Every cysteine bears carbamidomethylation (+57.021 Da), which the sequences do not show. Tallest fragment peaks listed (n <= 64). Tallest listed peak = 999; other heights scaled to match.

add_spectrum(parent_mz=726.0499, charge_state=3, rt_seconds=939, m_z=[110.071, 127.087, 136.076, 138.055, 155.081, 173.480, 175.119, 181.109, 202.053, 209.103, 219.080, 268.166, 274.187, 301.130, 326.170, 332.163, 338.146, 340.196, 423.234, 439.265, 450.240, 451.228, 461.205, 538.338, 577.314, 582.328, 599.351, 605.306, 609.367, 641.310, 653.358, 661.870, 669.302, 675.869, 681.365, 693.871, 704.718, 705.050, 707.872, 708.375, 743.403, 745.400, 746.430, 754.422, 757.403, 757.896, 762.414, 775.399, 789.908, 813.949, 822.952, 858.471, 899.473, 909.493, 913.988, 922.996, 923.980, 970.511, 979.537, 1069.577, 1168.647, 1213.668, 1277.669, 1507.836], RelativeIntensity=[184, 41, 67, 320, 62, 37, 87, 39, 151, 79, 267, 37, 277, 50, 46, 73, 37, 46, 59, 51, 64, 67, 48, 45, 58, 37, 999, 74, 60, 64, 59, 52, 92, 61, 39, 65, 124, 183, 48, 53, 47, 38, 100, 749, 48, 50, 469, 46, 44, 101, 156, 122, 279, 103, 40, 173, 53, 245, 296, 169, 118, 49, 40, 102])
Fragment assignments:
y1 +R 175.119
y2 +V 274.187
y5 +PVE 599.351
y6 +Y 762.414
y7 +H 899.473
y7++ 450.240
y8 +A 970.511
y9 +V 1069.577
y10 +V 1168.647
y12 +PK(+114.04) 1507.836
y12++ 754.422
y13++ +H 822.952
y14++ +A 858.471
y15++ +E 922.996
y16++ +L 979.537
y16+++ 653.358
b2 +AM(+15.99) 219.080
b3 +L 332.163
b4 +E 461.205
b6 +AH 669.302
b11 1277.669
b12++ +H 707.872
y5-NH3 582.328
y13-H2O++ 813.949
y15-H2O++ 913.988
b2-CH4SO 155.081
b3-CH4SO 268.166
b6-CH4SO 605.306
b11-CH4SO 1213.668
a6 641.310
precursor-CH4SO+++ 704.718
int. AH-CO 181.109
int. AH 209.103
int. HY 301.130
int. PVE 326.170
int. EAH 338.146
int. PK(+114.04) 340.196
int. PK(+114.04)V 439.265
int. LEAH 451.228
int. PK(+114.04)VV 538.338
int. PK(+114.04)VVAH 746.430
immonium H 110.071
immonium Y 136.076
precursor-CH4SO+++ 13C 705.050
b12++ 13C 708.375
Plausible peptides:
* AM(+15.99)LEAHPK(+114.04)VVAHYPVEVR: almost certain
Chemical formula: C97H154N28O27S
Monoisotopic mass: 2175.1259 Da
Matched intensity: 83%
Bond coverage: 13 of 17
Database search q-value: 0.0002
Source protein: L-gulonolactone oxidase (Gulo, P58710)
Protein positions: 325-342
Observed mass: 2175.128 Da

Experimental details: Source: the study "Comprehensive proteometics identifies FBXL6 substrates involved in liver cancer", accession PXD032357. Species: Mus musculus. The sample: material: liver tissue; health: tumour-adjacent tissue. The proteins had been digested by trypsin. Fragmentation was carried out by HCD, with Orbitrap Fusion as the instrument.